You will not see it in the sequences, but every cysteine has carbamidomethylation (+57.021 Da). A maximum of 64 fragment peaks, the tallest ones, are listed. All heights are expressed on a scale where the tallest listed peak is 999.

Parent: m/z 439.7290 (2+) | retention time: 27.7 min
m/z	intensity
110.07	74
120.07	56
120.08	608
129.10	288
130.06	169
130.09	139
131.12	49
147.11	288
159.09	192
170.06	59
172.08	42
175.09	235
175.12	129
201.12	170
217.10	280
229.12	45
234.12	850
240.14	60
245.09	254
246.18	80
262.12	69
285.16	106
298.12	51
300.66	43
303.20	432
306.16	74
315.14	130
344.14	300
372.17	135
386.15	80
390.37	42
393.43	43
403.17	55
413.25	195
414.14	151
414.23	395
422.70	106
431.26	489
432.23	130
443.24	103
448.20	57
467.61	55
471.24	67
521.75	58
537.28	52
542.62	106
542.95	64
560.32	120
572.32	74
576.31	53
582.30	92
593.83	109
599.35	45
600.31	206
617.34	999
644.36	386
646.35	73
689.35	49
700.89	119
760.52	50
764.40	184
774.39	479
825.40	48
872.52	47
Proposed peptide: NFWQGVK (high)
PTMs: none
Formula: C42H59N11O10
Calculated mass: 877.4446 Da
Precursor mass error: -1.4 ppm
Explained intensity: 58%
Cleavages seen: 6 of 6
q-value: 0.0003
Source protein: Gem-associated protein 5 (GEMIN5, Q8TEQ6)
Protein positions: 420-426
Order not fixed by the main ion series: none
Fragment ions:
110.07	74	n/a
120.07	56	n/a
120.08	608	F immonium
129.10	288	y1-H2O
130.06	169	n/a
130.09	139	y1-NH3
131.12	49	n/a
147.11	288	y1
159.09	192	W immonium
170.06	59	n/a
172.08	42	n/a
175.09	235	n/a
175.12	129	n/a
201.12	170	n/a
217.10	280	n/a
229.12	45	n/a
234.12	850	a2
240.14	60	n/a
245.09	254	b2-NH3
246.18	80	y2
262.12	69	b2
285.16	106	internal QGV
298.12	51	n/a
300.66	43	y5-NH3++
303.20	432	y3
306.16	74	n/a
315.14	130	internal WQ
344.14	300	n/a
372.17	135	internal WQG
386.15	80	n/a
390.37	42	n/a
393.43	43	n/a
403.17	55	n/a
413.25	195	y4-H2O
414.14	151	n/a
414.23	395	y4-NH3
422.70	106	n/a
431.26	489	y4
432.23	130	n/a
443.24	103	n/a
448.20	57	b3
467.61	55	n/a
471.24	67	internal WQGV
521.75	58	n/a
537.28	52	n/a
542.62	106	n/a
542.95	64	n/a
560.32	120	n/a
572.32	74	n/a
576.31	53	n/a
582.30	92	n/a
593.83	109	n/a
599.35	45	n/a
600.31	206	y5-NH3
617.34	999	y5
644.36	386	n/a
646.35	73	n/a
689.35	49	n/a
700.89	119	n/a
760.52	50	n/a
764.40	184	y6
774.39	479	n/a
825.40	48	n/a
872.52	47	n/a

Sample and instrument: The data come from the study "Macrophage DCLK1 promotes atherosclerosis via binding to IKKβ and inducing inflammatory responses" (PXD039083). Sample source (organism): Homo sapiens. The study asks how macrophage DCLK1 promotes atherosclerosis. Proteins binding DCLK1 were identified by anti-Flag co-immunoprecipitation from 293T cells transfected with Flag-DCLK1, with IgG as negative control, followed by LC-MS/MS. The sample: strain: HEK293T; material: cell lysate immunoprecipitate; genotype: Flag-DCLK1 overexpression; extract: co-immunoprecipitation. Proteins were proteolysed with trypsin. Which instrument and fragmentation? Q Exactive Plus and HCD.